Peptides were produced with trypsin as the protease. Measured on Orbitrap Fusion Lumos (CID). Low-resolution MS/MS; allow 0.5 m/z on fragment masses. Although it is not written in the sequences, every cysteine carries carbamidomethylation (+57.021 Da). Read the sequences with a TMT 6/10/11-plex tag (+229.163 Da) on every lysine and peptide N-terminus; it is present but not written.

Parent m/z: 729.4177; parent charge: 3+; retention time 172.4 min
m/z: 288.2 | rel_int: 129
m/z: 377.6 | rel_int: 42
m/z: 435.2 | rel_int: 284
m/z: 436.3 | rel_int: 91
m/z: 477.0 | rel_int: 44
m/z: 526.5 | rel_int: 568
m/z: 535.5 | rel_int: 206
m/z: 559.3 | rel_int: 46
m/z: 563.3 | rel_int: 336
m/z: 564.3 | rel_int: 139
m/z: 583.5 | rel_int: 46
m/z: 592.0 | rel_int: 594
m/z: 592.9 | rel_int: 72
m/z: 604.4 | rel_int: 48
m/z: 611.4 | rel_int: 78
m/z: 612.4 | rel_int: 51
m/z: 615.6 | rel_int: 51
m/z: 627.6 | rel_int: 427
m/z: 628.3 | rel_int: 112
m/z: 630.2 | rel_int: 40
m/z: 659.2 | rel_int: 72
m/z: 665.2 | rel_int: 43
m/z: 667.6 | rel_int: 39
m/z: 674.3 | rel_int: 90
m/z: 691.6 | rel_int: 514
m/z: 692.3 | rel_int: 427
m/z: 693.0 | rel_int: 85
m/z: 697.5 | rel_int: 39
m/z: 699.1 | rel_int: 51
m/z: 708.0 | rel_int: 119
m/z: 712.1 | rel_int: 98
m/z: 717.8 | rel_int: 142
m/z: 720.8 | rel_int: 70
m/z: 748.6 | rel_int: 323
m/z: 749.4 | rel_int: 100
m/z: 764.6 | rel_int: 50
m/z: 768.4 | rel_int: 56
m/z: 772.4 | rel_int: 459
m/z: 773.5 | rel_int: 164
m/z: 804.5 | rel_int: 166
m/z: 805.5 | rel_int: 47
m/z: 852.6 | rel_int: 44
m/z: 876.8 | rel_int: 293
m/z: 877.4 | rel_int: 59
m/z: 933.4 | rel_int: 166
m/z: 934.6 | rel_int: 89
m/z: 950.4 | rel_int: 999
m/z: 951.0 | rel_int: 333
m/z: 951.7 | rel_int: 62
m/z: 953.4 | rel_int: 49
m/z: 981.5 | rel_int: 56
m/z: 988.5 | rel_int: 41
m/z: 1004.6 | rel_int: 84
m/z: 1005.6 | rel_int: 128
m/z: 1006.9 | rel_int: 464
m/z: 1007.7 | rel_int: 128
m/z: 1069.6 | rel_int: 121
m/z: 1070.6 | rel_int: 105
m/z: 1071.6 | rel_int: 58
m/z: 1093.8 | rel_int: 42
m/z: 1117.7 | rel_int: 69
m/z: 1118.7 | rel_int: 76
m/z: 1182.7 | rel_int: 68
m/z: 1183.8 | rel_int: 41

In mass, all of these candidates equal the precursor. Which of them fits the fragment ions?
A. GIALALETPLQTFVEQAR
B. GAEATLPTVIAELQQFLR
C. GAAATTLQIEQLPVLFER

B
Matching the b and y ions to the spectrum gives 3 for A, 16 for B and 2 for C.

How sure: 99%
Fragment ions:
y17 2+ or b16 2+: 950.4
b10 2+: 592.0
b9-H2O 2+: 526.5
b12 2+: 691.6
b17 2+: 1006.9
b6: 772.4
b11 2+: 627.6
y4: 563.3
b13 2+: 748.6
b15 2+: 876.8
y3: 435.2
b9 2+: 535.5
y7: 933.4
y6: 804.5
b6 M+1: 773.5
y4 M+1: 564.3
y2: 288.2
b9: 1069.6
y12 2+: 708.0
y3 M+1: 436.3
y5-NH3: 674.3
y7 M+1: 934.6
y8: 1004.6
y9: 1117.7
b10: 1182.7
y13 2+: 764.6
y6 M+1: 805.5
y9 2+: 559.3
b10 M+1: 1183.8